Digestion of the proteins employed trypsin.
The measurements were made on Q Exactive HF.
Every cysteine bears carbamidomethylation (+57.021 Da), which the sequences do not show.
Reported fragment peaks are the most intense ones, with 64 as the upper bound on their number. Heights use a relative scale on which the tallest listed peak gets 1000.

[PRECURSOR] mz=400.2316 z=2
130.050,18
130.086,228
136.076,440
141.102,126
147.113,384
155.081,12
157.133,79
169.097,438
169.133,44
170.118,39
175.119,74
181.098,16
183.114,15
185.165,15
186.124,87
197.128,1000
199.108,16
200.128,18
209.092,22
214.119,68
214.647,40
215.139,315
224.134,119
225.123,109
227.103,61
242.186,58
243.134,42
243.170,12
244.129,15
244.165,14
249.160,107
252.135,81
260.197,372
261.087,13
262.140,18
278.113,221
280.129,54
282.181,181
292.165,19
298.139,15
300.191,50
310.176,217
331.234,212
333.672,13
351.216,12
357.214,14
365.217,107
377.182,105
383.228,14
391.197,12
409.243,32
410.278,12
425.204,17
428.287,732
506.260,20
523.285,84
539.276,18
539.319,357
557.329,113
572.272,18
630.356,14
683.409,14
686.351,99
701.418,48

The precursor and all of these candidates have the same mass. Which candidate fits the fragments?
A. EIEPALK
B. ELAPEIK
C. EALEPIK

Select A (EIEPALK).

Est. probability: 98%
Labelled peaks:
| m/z | ion |
|---|---|
| 428.287 | y4 |
| 147.113 | y1 |
| 260.197 | y2 |
| 539.319 | y5-H2O |
| 215.139 | a2 |
| 130.086 | y1-NH3 |
| 331.234 | y3 |
| 282.181 | int PAL |
| 557.329 | y5 |
| 225.123 | b2-H2O |
| 242.186 | y2-H2O |
| 280.129 | int EPA-H2O |
| 243.134 | b2 |
| 214.647 | y4 2+ |
| 298.139 | int EPA |
| 243.170 | y2-NH3 |
| 410.278 | y4-H2O |